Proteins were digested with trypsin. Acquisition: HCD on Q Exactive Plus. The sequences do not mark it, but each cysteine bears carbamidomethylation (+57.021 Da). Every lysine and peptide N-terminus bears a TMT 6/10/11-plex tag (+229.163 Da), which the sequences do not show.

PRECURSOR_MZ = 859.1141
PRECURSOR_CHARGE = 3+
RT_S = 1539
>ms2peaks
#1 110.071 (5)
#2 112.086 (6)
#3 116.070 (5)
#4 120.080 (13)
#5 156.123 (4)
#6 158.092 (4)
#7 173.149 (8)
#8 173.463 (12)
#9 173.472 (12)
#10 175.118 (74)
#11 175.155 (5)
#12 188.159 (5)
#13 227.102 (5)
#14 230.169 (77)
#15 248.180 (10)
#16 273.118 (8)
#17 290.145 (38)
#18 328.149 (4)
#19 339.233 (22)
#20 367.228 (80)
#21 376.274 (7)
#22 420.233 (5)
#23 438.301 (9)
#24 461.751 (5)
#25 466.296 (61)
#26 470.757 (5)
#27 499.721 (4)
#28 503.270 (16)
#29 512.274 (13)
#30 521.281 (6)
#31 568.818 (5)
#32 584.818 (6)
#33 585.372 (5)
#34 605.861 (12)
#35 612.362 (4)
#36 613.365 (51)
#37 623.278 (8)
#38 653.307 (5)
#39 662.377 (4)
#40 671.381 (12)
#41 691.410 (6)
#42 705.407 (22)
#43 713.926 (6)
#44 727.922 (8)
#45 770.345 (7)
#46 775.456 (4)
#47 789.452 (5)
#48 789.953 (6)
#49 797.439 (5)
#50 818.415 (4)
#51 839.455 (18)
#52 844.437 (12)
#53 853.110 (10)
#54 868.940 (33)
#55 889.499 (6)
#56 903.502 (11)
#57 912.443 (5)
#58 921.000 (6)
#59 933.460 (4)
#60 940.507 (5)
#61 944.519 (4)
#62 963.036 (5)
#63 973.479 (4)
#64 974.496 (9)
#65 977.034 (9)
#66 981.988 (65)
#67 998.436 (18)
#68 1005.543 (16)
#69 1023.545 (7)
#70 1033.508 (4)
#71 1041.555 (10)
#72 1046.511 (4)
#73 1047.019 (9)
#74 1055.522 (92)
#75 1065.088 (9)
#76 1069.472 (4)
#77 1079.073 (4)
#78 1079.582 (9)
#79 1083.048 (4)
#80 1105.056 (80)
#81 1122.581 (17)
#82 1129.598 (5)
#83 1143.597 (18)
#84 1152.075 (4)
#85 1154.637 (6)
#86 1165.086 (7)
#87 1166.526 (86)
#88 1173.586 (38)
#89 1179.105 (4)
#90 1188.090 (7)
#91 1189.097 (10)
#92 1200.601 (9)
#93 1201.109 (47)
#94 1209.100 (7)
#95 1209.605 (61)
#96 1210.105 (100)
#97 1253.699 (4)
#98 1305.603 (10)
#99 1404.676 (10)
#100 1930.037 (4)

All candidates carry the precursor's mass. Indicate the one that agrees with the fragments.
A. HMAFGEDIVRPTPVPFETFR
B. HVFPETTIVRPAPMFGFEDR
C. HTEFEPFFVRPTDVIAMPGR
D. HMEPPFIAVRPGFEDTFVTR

B, sequence HVFPETTIVRPAPMFGFEDR. Matched b and y ion counts: 4 for A, 33 for B, 4 for C and 4 for D.

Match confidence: firm
Assignments: 110.071 is immonium H, 112.086 is immonium R-NH3, 120.080 is immonium F, 158.092 is y1-NH3, 175.118 is y1, 227.102 is int. PE, 230.169 is whole tag, 273.118 is y2-NH3, 290.145 is y2, 328.149 is int. PET, 339.233 is a1, 367.228 is b1, 420.233 is b5²⁺, 438.301 is a2, 461.751 is b6-H2O²⁺, 466.296 is b2, 470.757 is b6²⁺, 499.721 is y8²⁺, 512.274 is b7-H2O²⁺, 521.281 is b7²⁺, 568.818 is b8-H2O²⁺, 585.372 is a3, 613.365 is b3, 623.278 is y5, 653.307 is y11-NH3²⁺, 705.407 is b10²⁺, 770.345 is y6, 789.452 is b12²⁺, 789.953 is b12²⁺ isotope, 818.415 is y14²⁺, 839.455 is b5, 853.110 is precursor-H2O³⁺, 868.940 is y15²⁺, 903.502 is b14²⁺, 933.460 is y16²⁺, 940.507 is b6, 973.479 is y17-NH3²⁺, 977.034 is b15²⁺, 981.988 is y17²⁺, 998.436 is y8, 1005.543 is b16²⁺, 1023.545 is b7-H2O, 1041.555 is b7, 1046.511 is y18-H2O²⁺, 1047.019 is y18-H2O²⁺ isotope, 1055.522 is y18²⁺, 1069.472 is y9, 1079.073 is b17²⁺, 1079.582 is b17²⁺ isotope, 1105.056 is y19²⁺, 1143.597 is b18²⁺, 1154.637 is b8, 1166.526 is y10, 1201.109 is b19²⁺, 1253.699 is b9, 1305.603 is y11-NH3, 1404.676 is y12-NH3